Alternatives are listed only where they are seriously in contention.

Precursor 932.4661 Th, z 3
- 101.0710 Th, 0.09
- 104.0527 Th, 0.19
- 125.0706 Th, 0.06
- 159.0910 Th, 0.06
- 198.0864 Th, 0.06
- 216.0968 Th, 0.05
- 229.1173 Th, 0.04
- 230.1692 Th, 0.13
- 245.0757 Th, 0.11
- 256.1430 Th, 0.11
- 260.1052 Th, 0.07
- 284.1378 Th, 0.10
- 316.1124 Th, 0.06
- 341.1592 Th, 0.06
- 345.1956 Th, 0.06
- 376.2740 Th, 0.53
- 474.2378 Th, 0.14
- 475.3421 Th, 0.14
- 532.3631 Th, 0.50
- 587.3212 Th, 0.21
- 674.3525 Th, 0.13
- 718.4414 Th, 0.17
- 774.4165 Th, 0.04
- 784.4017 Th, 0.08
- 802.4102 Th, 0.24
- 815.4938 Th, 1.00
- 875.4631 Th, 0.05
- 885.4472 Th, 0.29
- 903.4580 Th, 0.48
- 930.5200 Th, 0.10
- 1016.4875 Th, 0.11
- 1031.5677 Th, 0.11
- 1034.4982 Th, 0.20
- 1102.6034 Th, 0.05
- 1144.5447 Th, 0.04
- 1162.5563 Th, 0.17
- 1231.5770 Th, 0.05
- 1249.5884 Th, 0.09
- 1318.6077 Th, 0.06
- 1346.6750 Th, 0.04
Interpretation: (tmt)-DEISQTMQSSLDEATDPWGVK(tmt)
Confidence: 99%
Molecular formula: C114[13C]8H193N27[15N]2O43S
Theoretical neutral mass: 2794.3737 Da
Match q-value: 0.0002
Observed mass: 2794.376 Da
Residues the ladder does not order: S10-L11, D12-E13
Peak labels:
- 101.0710 Th, 0.09 (imm Q)
- 104.0527 Th, 0.19 (imm M)
- 125.0706 Th, 0.06 (?)
- 159.0910 Th, 0.06 (imm W)
- 198.0864 Th, 0.06 (internal-SQ-H2O)
- 216.0968 Th, 0.05 (internal-SQ)
- 229.1173 Th, 0.04 (internal-LD)
- 230.1692 Th, 0.13 (tag ion)
- 245.0757 Th, 0.11 (internal-DE)
- 256.1430 Th, 0.11 (internal-PW-CO)
- 260.1052 Th, 0.07 (internal-MQ)
- 284.1378 Th, 0.10 (internal-PW)
- 316.1124 Th, 0.06 (internal-DEA)
- 341.1592 Th, 0.06 (internal-PWG)
- 345.1956 Th, 0.06 (b1)
- 376.2740 Th, 0.53 (y1)
- 474.2378 Th, 0.14 (b2)
- 475.3421 Th, 0.14 (y2)
- 532.3631 Th, 0.50 (y3)
- 587.3212 Th, 0.21 (b3)
- 674.3525 Th, 0.13 (b4)
- 718.4414 Th, 0.17 (y4)
- 774.4165 Th, 0.04 (a5)
- 784.4017 Th, 0.08 (b5-H2O)
- 802.4102 Th, 0.24 (b5)
- 815.4938 Th, 1.00 (y5)
- 875.4631 Th, 0.05 (a6)
- 885.4472 Th, 0.29 (b6-H2O)
- 903.4580 Th, 0.48 (b6)
- 930.5200 Th, 0.10 (y6)
- 1016.4875 Th, 0.11 (b7-H2O)
- 1031.5677 Th, 0.11 (y7)
- 1034.4982 Th, 0.20 (b7)
- 1102.6034 Th, 0.05 (y8)
- 1144.5447 Th, 0.04 (b8-H2O)
- 1162.5563 Th, 0.17 (b8)
- 1231.5770 Th, 0.05 (b9-H2O)
- 1249.5884 Th, 0.09 (b9)
- 1318.6077 Th, 0.06 (b10-H2O)
- 1346.6750 Th, 0.04 (y10)

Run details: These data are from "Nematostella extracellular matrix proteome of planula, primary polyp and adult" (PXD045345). The sample material stems from Nematostella vectensis. Recorded for this sample: material: decellularized mesoglea (extracellular matrix). The proteins were cleaved with trypsin. The instrument was Q Exactive.